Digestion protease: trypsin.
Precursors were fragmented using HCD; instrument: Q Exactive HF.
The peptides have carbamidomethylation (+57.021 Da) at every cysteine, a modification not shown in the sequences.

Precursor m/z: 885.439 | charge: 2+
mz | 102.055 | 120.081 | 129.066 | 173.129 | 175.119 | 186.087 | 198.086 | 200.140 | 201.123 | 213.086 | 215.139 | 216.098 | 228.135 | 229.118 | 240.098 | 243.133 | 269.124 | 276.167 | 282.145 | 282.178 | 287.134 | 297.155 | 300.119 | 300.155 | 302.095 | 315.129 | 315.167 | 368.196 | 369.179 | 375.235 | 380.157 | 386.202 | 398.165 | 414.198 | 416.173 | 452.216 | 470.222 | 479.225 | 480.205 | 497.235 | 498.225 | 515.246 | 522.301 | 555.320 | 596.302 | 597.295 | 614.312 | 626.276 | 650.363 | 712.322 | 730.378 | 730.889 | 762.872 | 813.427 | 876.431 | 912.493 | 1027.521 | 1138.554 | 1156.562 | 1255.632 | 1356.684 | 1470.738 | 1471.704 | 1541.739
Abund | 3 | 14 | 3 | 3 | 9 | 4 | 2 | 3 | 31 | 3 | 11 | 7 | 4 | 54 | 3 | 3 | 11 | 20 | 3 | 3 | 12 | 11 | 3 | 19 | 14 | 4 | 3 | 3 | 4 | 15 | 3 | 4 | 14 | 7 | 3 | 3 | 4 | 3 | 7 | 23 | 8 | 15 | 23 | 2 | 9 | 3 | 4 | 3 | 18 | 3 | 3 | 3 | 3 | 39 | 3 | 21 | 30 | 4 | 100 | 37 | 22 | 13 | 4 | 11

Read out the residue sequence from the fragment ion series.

Precursor m/z 885.439, charge 2+, neutral mass 1768.863 Da.

y series, read from the C-terminus, starting from water plus a proton (19.018):
y1 175.119: +156.101 = R
y2 276.167: +101.048 = T
y3 375.235: +99.068 = V
y4 522.301: +147.066 = F
y5 650.363: +128.062 = Q
y6 813.427: +163.064 = Y
y7 912.493: +99.066 = V
y8 1027.521: +115.028 = D
y9 1156.562: +129.041 = E
y10 1255.632: +99.070 = V
y11 1356.684: +101.052 = T
y12 1470.738: +114.054 = N
Subtract the last y ion from the whole peptide (MH+): 299.13 = an unread stretch

b ions in order from the N-terminus, measured from a proton (1.007):
b2 229.118: +228.111 = a gap that may be D + L/I, or E + V, or M + P (this step gives no order)
b3 300.155: +71.037 = A
b4 414.198: +114.043 = N
b5 515.246: +101.048 = T
b6 614.312: +99.066 = V

From these steps alone: [gap 228.111]ANTVEDVYQFVTR.

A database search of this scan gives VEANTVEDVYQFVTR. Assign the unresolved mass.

Gap 228.111 -> VE (228.111)
The peptide's calculated mass is 1768.863 Da.

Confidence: 99%
Fragment ions:
* 175.119 = y1
* 276.167 = y2
* 375.235 = y3
* 522.301 = y4
* 650.363 = y5
* 813.427 = y6
* 912.493 = y7
* 1027.521 = y8
* 1156.562 = y9
* 1255.632 = y10
* 1356.684 = y11
* 1470.738 = y12
* 229.118 = b2
* 300.155 = b3
* 414.198 = b4
* 515.246 = b5
* 614.312 = b6
* 1138.554 = y9-H2O
* 762.872 = y13-NH3^2
* 282.145 = b3-H2O
* 497.235 = b5-H2O
* 498.225 = b5-NH3
* 596.302 = b6-H2O
* 597.295 = b6-NH3
* 201.123 = a2
* 386.202 = a4
* 876.431 = parent-H2O^2
* 186.087 = int AN
* 198.086 = int NT-H2O
* 216.098 = int NT
* 269.124 = int ANT-H2O
* 287.134 = int ANT
* 297.155 = int NTV-H2O
* 315.129 = int EAN
* 315.167 = int NTV
* 102.055 = Imm-E
* 120.081 = Imm-F